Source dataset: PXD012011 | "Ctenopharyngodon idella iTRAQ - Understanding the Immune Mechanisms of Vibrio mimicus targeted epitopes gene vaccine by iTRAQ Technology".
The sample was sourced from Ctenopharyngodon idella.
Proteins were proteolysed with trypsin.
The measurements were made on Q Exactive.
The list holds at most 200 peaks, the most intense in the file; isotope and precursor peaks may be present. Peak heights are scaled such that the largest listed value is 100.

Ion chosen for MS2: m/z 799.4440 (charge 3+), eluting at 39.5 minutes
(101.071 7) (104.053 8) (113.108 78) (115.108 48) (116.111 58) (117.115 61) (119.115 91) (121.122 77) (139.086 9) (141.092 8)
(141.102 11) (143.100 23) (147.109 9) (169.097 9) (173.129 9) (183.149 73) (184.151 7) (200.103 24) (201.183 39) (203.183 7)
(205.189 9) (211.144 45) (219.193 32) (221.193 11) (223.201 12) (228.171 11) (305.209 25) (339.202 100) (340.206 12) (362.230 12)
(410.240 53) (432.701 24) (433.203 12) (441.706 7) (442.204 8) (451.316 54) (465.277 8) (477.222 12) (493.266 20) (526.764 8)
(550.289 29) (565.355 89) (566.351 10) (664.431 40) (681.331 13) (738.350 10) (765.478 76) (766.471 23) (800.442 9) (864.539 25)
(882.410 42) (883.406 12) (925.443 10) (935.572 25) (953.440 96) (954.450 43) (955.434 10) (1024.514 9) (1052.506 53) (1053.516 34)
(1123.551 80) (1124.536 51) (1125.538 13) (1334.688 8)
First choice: (itraq8)-GMGMGSGAVAPIQAVTVNK(itraq8)
Certainty: 0.99
Bonds covered: 15 of 18 | Source protein: Keratin-like protein (C1KH73) | Protein positions: 19-37 | Organism: Ctenopharyngodon idella | Cleavage: one end was not made by the enzyme | Order not shown by the fragments: S6-G7, P11-Q13
Ions assigned:
339.202  PIQ internal
953.440  b8
119.115  reporter
565.355  y2
1123.551  b10
113.108  reporter
121.122  reporter
765.478  y4
183.149  PI-CO internal
117.115  reporter
116.111  reporter
451.316  y1
1052.506  b9
115.108  reporter
211.144  PI internal
954.450  b8 iso1
882.410  b7
664.431  y3
1053.516  b9 iso1
550.289  b3
935.572  y6
864.539  y5
305.209  cleaved tag
200.103  QA internal
493.266  b2
681.331  b4
883.406  b7 iso1
362.230  b1
340.206  PIQ internal iso1
141.102  AP-CO internal
738.350  b5
925.443  a8
169.097  AP internal
1024.514  a9
465.277  a2
104.053  imm. M
184.151  PI-CO internal iso1
101.071  imm. Q